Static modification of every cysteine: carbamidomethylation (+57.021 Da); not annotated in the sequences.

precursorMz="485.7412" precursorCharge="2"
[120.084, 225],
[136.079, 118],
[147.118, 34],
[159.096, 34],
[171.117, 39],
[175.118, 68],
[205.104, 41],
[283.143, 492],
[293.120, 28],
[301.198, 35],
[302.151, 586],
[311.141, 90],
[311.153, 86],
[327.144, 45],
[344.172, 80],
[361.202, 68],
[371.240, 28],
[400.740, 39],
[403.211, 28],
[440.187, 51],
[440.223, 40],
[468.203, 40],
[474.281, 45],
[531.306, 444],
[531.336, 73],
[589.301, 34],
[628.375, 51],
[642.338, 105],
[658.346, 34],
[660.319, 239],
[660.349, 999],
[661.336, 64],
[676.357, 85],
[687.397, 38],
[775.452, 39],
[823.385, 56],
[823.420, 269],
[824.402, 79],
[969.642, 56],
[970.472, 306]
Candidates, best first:
#1 FYEGLWR (prob. 0.99)
Modified residues: none; Elemental formula: C48H63N11O11; Calculated mass: 969.4709 Da; Matched intensity: 54%; Bond coverage: 6 of 6; Residues the ladder does not order: none
Interpreted peaks: y1 (175.118), y2 (361.202), y3 (474.281), y4 (531.306), y5 (660.349), y6 (823.420), b2 (311.141), b3 (440.187), y2-NH3 (344.172), y5-H2O (642.338), y6-H2O^2+ (403.211), a2 (283.143), Imm-Y (136.079)

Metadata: Sample origin: Taenia hydatigena. The enzyme used for digestion was trypsin. MS/MS acquired on TripleTOF 5600.